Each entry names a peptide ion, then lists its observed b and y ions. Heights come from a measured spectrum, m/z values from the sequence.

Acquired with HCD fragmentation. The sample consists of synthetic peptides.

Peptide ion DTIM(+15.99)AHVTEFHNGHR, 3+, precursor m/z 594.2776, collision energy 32
175.119;54 (y1)
217.082;48 (b2)
310.654;57 (y5 2+)
330.166;13 (b3)
369.199;38 (y3)
384.188;51 (y6 2+)
448.710;7 (y7 2+)
477.201;14 (b4)
483.242;99 (y4)
499.234;27 (y8 2+)
548.768;40 (y9 2+)
617.297;94 (y10 2+)
620.301;68 (y5)
652.816;81 (y11 2+)
685.297;22 (b6)
706.817;9 (b12 2+)
726.333;100 (y12 2+)
767.370;33 (y6)
782.875;44 (y13 2+)
784.366;5 (b7)
885.413;9 (b8)
896.412;25 (y7)
997.460;100 (y8)
1014.456;17 (b9)
1096.528;41 (y9)
1161.525;18 (b10)
1233.587;5 (y10)
1304.624;7 (y11)

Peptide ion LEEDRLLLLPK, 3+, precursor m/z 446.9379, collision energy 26
147.113;3 (y1)
243.134;26 (b2)
244.166;52 (y2)
322.156;1 (b5 2+)
357.250;5 (y3)
378.698;2 (b6 2+)
426.805;4 (y7 2+)
435.240;3 (b7 2+)
470.334;5 (y4)
484.319;11 (y8 2+)
491.782;2 (b8 2+)
548.840;100 (y9 2+)
583.418;1 (y5)
613.361;93 (y10 2+)
756.389;3 (b6)
869.473;4 (b7)
982.557;12 (b8)

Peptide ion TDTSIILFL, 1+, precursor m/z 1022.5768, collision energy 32
217.082;44 (b2)
279.170;60 (y2)
318.130;44 (b3)
392.254;6 (y3)
405.162;40 (b4)
518.246;100 (b5)
631.330;62 (b6)
744.414;15 (b7)

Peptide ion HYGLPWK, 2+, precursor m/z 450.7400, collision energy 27
147.113;61 (y1)
284.648;4 (b5 2+)
301.130;68 (b2)
333.192;19 (y2)
358.151;13 (b3)
430.245;83 (y3)
471.235;100 (b4)
543.329;3 (y4)
568.288;22 (b5)
600.350;61 (y5)
754.367;40 (b6)
763.414;90 (y6)

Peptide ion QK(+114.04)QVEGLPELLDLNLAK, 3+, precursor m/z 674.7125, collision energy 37
147.113;25 (y1)
218.150;32 (y2)
331.234;24 (y3)
371.204;17 (b2)
392.701;2 (b6 2+)
445.277;39 (y4)
449.243;3 (b7 2+)
497.769;3 (b8 2+)
499.262;16 (b3)
558.361;60 (y5)
562.291;2 (b9 2+)
563.329;51 (y10 2+)
598.331;6 (b4)
648.382;3 (y12 2+)
673.388;95 (y6)
727.373;7 (b5)
784.395;39 (b6)
786.472;100 (y7)
897.479;36 (b7)
899.556;97 (y8)
1028.599;51 (y9)
1123.574;5 (b9)
1125.651;66 (y10)

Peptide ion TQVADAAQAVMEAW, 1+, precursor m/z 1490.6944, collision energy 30
205.097;5 (y1)
230.114;47 (b2)
276.134;5 (y2)
329.182;37 (b3)
400.219;33 (b4)
515.246;29 (b5)
536.217;4 (y4)
586.283;45 (b6)
657.320;57 (b7)
785.379;46 (b8)
856.416;100 (b9)
955.484;29 (b10)
1086.525;7 (b11)
1215.567;5 (b12)

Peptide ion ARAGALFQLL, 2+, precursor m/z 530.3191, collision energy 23
132.102;9 (y1)
228.146;1 (b2)
245.186;43 (y2)
344.200;18 (b7 2+)
373.245;6 (y3)
408.230;80 (b8 2+)
427.241;4 (b5)
464.772;53 (b9 2+)
520.313;3 (y4)
540.325;25 (b6)
687.394;23 (b7)
815.452;100 (b8)
928.536;14 (b9)

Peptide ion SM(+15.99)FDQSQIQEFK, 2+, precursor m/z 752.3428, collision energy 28
147.113;12 (y1)
235.075;100 (b2)
294.181;30 (y2)
382.143;15 (b3)
423.224;20 (y3)
497.170;15 (b4)
551.282;36 (y4)
625.229;8 (b5)
635.309;4 (y10 2+)
664.366;26 (y5)
708.827;4 (y11 2+)
792.425;15 (y6)
840.319;5 (b7)
879.457;51 (y7)
953.403;5 (b8)
1007.516;26 (y8)
1081.462;2 (b9)
1122.543;44 (y9)
1210.505;2 (b10)
1269.611;78 (y10)

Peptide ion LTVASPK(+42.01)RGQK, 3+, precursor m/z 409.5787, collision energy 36
147.113;33 (y1)
215.139;17 (b2)
332.193;2 (y3)
370.221;4 (b7 2+)
378.230;85 (y6 2+)
421.746;41 (y7 2+)
457.264;17 (y8 2+)
488.294;10 (y4)
658.399;19 (y5)
755.452;100 (y6)
842.484;57 (y7)
913.521;68 (y8)